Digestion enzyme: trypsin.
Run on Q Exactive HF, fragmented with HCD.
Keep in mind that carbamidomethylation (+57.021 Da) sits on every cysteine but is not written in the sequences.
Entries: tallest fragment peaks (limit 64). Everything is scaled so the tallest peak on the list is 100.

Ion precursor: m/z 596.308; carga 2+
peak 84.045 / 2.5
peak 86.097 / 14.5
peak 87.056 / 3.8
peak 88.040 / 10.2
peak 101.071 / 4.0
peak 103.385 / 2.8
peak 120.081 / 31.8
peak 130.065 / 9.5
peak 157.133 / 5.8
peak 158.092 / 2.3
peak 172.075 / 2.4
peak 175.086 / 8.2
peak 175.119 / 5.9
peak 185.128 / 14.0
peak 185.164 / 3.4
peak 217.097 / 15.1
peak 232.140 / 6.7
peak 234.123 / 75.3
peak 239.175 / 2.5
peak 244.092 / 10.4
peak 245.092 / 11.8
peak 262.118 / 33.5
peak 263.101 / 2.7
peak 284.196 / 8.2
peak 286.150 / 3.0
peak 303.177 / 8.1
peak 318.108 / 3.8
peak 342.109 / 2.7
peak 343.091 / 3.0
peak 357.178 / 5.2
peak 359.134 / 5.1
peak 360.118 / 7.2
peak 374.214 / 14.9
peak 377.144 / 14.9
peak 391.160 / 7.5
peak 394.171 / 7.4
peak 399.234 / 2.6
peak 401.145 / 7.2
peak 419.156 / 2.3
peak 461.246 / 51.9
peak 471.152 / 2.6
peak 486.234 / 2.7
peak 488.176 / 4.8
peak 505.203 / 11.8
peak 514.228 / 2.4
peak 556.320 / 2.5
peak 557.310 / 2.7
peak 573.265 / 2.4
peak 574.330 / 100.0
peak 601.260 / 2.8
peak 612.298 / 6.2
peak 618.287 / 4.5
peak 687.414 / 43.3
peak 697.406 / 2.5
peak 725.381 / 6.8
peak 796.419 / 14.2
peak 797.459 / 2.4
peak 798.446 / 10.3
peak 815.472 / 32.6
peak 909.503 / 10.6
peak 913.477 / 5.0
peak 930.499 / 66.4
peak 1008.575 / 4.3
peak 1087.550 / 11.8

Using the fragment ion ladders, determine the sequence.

The neutral mass is 1190.601 Da for the 2+ precursor at m/z 596.308.

y ladder as read from the C-terminus, with water plus a proton (19.018) as the base:
y1 175.119: +156.101 = R
y2 232.140: +57.021 = G
y3 303.177: +71.037 = A
y4 374.214: +71.037 = A
y5 461.246: +87.032 = S
y6 574.330: +113.084 = L/I
y7 687.414: +113.084 = L/I
y8 815.472: +128.058 = Q
y9 930.499: +115.027 = D
Beyond the last y ion, up to the whole peptide (MH+): 261.11 = maybe F + N; order not shown

b series, read from the N-terminus, beginning at a proton (1.007):
b2 262.118: +261.111 = maybe F + N; order not shown
b3 377.144: +115.026 = D
b4 505.203: +128.059 = Q
b5 618.287: +113.084 = L/I

Combined: [261.111]DQLLSAAGR. These steps give only the mass of each gap. Leu and Ile weigh the same, so both are written L.

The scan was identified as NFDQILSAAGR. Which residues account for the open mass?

- NF: calculated 261.111, observed 261.111
Its calculated mass is 1190.604 Da, and the precursor gives 1190.601.

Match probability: 0.99
Fragment matches: imm(Q-NH3) 84.045; imm(L/I) 86.097; a(1)+ 87.056; imm(D) 88.040; imm(Q) 101.071; imm(F) 120.081; y(1)-NH3+ 158.092; y(1)+ 175.119; y(2)+ 232.140; a(2)+ 234.123; int(DQ) 244.092; b(2)-NH3+ 245.092; b(2)+ 262.118; int(FD) 263.101; y(3)-NH3+ 286.150; y(3)+ 303.177; int(DQI) 357.178; b(3)-H2O+ 359.134; b(3)-NH3+ 360.118; y(4)+ 374.214; b(3)+ 377.144; int(FDQ) 391.160; y(8)-H2O++ 399.234; y(5)+ 461.246; b(4)-NH3+ 488.176; b(4)+ 505.203; y(6)-H2O+ 556.320; y(6)+ 574.330; b(5)-NH3+ 601.260; b(5)+ 618.287; y(7)+ 687.414; y(8)-H2O+ 797.459; y(8)-NH3+ 798.446; y(8)+ 815.472; y(9)-NH3+ 913.477; y(9)+ 930.499